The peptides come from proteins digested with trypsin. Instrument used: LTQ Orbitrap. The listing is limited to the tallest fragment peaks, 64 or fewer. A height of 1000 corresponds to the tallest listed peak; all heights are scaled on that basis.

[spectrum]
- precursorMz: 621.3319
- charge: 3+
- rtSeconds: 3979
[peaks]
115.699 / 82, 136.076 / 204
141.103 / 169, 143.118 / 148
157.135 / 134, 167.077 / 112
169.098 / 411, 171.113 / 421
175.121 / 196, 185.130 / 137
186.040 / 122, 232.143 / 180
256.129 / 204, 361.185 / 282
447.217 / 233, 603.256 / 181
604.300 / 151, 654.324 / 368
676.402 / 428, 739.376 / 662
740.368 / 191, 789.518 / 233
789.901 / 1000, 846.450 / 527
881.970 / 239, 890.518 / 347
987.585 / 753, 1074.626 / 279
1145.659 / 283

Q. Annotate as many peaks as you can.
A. 143.118 -> a_2; 157.135 -> int(AL-CO); 171.113 -> b_2; 175.121 -> y_1; 185.130 -> int(AL); 232.143 -> y_2; 361.185 -> y_3; 447.217 -> y_7^2+; 654.324 -> y_11^2+; 739.376 -> y_13^2+; 789.901 -> y_14^2+; 846.450 -> y_15^2+; 881.970 -> y_16^2+

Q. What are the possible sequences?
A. VALTGLTIAENFRDEGR
Chance of being right: 0.99
Not ruled out: none

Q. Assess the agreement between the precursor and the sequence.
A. Calculated m/z 621.3304 implies an error of +2.4 ppm.

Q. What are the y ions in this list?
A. y1, y2, y3, y7, y11, y13, y14, y15 and y16.

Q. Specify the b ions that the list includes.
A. b2.